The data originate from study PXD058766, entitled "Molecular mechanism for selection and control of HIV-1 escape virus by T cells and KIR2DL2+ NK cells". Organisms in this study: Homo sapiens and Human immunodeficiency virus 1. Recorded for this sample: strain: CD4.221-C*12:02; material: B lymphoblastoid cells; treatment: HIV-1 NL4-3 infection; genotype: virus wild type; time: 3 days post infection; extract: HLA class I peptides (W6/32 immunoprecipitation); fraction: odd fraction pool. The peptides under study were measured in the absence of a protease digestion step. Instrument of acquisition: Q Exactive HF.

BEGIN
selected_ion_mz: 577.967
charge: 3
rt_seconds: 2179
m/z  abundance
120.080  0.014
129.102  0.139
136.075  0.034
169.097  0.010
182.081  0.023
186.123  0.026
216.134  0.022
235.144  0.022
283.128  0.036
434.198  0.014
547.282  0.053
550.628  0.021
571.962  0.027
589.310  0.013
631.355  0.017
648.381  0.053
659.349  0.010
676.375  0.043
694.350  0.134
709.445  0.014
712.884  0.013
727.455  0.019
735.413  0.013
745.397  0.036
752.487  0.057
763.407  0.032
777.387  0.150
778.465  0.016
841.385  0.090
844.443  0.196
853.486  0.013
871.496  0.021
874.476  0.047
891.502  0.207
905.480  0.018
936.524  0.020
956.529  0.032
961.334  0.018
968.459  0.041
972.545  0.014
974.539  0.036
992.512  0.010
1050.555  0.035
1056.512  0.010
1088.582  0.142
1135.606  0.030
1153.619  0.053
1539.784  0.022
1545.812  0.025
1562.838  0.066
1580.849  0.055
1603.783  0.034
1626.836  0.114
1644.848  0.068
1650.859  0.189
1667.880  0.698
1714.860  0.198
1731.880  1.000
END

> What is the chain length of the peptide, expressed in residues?
Peptide length = 14 residues.

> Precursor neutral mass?
Take the m/z, subtract 1.00728, multiply what remains by 3, and you get 1730.879 Da.

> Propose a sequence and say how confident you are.
KDRYISKM[+15.9949]FLRGDS
Estimated probability: 99%

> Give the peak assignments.
120.080 imm. F
136.075 imm. Y
216.134 a2
434.198 y4
547.282 y5
571.962 precursor-H2O^3+
648.381 a5
659.349 b5-NH3
676.375 b5
694.350 y6
735.413 a6
745.397 b6-H2O
763.407 b6
777.387 y7-CH4SO
841.385 y7
874.476 b7-NH3
891.502 b7
905.480 y8-CH4SO
974.539 b8-CH4SO
992.512 y9-CH4SO
1056.512 y9
1539.784 y13-CH4SO
1562.838 b13-CH4SO
1603.783 y13
1626.836 b13
1731.880 precursor

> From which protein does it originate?
Small nuclear ribonucleoprotein Sm D2 (SNRPD2, P62316, Homo sapiens), residues 92 to 105.